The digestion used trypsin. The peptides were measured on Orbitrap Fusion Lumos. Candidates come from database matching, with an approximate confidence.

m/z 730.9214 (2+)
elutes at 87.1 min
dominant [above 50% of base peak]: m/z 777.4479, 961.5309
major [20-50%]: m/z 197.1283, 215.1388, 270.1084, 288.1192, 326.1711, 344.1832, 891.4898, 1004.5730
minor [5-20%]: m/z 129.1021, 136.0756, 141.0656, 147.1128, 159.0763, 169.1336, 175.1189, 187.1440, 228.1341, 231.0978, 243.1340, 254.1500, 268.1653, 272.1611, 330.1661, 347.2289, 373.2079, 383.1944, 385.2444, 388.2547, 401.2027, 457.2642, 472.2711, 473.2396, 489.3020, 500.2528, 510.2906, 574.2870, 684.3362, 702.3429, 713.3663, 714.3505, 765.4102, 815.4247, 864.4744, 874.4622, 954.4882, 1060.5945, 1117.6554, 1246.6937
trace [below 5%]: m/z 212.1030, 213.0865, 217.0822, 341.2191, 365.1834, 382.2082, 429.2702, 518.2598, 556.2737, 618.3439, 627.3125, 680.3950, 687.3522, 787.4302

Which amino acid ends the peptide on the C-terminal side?
K, lysine.

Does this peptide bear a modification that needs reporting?
Modifications to report: none.

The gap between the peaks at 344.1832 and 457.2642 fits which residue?
Gap 113.0810: leucine or isoleucine (L/I), residue mass 113.0841.

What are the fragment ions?
ion	m/z
y7	777.4479
b2-H2O	197.1283
b3-H2O	326.1711
y9	1004.5730
y8	891.4898
b3	344.1832
b2	215.1388
y4	510.2906
EI internal	243.1340
y3	347.2289
a2	187.1440
y10	1117.6554
y1-H2O	129.1021
y1	147.1128
b4	457.2642
PGI internal	268.1653
Y immonium	136.0756
TE internal	231.0978
y8-NH3	874.4622
y11	1246.6937
IN internal	228.1341
y6	680.3950
a4	429.2702
PGIYS internal	518.2598
INPG internal	382.2082
IIN internal	341.2191
TE-H2O internal	213.0865
NP internal	212.1030

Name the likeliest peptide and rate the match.
LTEIINPGIYSLK, near certain
Likely interfering peptide: ASELVPVFETAGIK/2 at m/z 730.90, with b2 159.0763, b3 288.1192, y4 388.2547, b4 401.2027, y5 489.3020, y6 618.3439, y7 765.4102, y8 864.4744, y9 961.5309, y10 1060.5945